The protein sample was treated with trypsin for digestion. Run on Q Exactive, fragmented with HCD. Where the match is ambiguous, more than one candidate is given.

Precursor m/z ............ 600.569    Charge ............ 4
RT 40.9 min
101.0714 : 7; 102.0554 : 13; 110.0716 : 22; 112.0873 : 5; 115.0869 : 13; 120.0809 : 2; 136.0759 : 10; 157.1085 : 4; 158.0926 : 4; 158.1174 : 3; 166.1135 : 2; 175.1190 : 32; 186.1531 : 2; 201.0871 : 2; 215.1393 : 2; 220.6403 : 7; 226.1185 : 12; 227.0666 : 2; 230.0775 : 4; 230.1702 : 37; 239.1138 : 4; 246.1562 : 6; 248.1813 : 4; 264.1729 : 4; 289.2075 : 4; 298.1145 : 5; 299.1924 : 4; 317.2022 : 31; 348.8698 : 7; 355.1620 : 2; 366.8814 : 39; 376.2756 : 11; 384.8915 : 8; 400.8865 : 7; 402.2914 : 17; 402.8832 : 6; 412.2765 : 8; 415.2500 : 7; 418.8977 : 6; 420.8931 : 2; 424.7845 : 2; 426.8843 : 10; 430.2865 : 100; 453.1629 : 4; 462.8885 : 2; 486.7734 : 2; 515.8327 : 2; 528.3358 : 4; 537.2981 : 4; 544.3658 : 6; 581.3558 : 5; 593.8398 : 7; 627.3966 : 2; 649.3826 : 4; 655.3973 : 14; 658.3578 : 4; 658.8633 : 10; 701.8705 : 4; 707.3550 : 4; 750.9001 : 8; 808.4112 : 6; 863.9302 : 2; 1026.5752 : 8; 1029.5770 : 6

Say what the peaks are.
imm. Q 101.0714 | imm. E 102.0554 | imm. H 110.0716 | imm. R-17 112.0873 | imm. Y 136.0759 | y1-18 157.1085 | y1-17 158.0926 | y2^2 166.1135 | y1 175.1190 | int AE 201.0871 | int IT 215.1393 | int PQ 226.1185 | int DGG 230.0775 | tag ion 230.1702 | int TH 239.1138 | a1 289.2075 | b1 317.2022 | int PQE 355.1620 | a2 402.2914 | b2-18 412.2765 | b2 430.2865 | y7^2 486.7734 | y8^2 537.2981 | y9^2 593.8398 | b4 655.3973 | y10^2 658.3578 | y13^2 750.9001 | y14^2 808.4112 | y15-18^2 863.9302

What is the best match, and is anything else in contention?
(+229.16)-SLPQEDGGAEITHYIVERR
How sure: 0.99
Also possible: none in contention

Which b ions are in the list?
b1, b2 and b4.

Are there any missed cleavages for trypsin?
Number missed: 1, directly after R18.

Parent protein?
Titin (Ttn, A2ASS6), residues 30951 to 30969.

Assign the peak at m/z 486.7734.
The ion y7^2 gives the peak at m/z 486.7734; it corresponds to the last 7 residues (HYIVERR), charge 2+.